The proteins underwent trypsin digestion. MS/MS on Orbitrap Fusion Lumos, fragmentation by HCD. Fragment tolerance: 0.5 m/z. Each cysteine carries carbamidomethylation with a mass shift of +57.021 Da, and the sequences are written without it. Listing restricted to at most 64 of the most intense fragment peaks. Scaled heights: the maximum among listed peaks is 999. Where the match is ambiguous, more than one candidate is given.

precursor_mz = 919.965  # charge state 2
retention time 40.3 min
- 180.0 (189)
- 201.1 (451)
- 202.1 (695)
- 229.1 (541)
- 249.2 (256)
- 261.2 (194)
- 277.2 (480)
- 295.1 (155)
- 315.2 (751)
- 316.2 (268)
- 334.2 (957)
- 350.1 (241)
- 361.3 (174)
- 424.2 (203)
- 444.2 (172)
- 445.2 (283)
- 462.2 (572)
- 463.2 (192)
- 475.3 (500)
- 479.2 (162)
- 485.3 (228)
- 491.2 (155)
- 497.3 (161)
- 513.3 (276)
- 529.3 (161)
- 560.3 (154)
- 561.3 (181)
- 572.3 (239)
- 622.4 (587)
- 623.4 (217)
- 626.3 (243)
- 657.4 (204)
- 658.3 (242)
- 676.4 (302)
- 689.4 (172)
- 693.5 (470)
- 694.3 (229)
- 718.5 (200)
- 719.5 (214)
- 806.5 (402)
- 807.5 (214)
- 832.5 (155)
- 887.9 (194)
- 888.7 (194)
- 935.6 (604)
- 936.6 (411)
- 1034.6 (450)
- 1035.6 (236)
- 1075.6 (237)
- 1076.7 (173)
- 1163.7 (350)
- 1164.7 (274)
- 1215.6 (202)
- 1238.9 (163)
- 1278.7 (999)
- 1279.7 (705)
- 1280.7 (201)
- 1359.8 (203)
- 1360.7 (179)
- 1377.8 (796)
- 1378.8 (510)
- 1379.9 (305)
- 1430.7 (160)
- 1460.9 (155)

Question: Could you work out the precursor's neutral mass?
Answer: 1837.915 Da = 2 × (m/z − 1.00728).

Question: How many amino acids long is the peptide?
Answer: It has 16 residues.

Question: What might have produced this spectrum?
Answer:
1) SNLM(+15.99)VDEVELAFNTIK (almost certain)

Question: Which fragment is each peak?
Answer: 1278.7 is y11 | 1377.8 is y12 | 315.2 is b3 | 1279.7 is y11 isotope | 202.1 is b2 | 935.6 is y8 | 622.4 is y5 | 462.2 is b4 | 1378.8 is y12 isotope | 475.3 is y4 | 693.5 is y6 | 1034.6 is y9 | 936.6 is y8 isotope | 806.5 is y7 | 1163.7 is y10 | 676.4 is b6 | 445.2 is b4-NH3 | 1164.7 is y10 isotope | 658.3 is b6-H2O | 1035.6 is y9 isotope | 694.3 is y6 isotope | 623.4 is y5 isotope | 807.5 is y7 isotope | 1359.8 is y12-H2O | 463.2 is b4 isotope | 561.3 is b5 | 361.3 is y3 | 689.4 is y12++ | 444.2 is b4-H2O

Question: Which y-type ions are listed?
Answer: y3, y4, y5, y6, y7, y8, y9, y10, y11 and y12.

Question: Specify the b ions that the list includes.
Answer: b2, b3, b4, b5 and b6.